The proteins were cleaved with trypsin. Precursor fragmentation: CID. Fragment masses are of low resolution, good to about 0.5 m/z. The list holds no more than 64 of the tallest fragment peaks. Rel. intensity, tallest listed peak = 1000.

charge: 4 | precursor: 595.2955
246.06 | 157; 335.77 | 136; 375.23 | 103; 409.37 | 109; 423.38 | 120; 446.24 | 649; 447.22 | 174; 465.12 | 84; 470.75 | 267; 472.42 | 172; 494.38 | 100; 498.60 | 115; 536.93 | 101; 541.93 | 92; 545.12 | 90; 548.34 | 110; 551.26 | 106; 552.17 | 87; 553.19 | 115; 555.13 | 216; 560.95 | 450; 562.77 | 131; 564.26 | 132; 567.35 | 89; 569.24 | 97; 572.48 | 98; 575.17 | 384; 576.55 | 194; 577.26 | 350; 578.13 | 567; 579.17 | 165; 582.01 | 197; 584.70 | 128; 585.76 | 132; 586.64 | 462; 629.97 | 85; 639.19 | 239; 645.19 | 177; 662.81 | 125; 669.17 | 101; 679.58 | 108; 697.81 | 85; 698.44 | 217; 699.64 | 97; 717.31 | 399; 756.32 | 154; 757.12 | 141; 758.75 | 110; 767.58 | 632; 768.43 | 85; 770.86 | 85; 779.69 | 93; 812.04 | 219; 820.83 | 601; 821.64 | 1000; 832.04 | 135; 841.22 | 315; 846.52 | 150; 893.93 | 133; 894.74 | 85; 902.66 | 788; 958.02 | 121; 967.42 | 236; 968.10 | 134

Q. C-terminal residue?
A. Residue: arginine (R).

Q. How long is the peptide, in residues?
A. Residues: 20.

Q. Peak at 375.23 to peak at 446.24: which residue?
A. That is a gap of 71.01, so it matches alanine (A) (residue mass 71.04).

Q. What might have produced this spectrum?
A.
* LVRDDVFTSVHIEEYEAEAR (confident)

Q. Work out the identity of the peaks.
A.
246.06,y2
375.23,y3
423.38,b7++
446.24,y4
447.22,y4 M+1
560.95,y14+++
575.17,y5
698.44,b6
717.31,y12++
756.32,b13++
767.58,y13++
820.83,b14++
841.22,y14++
902.66,b15++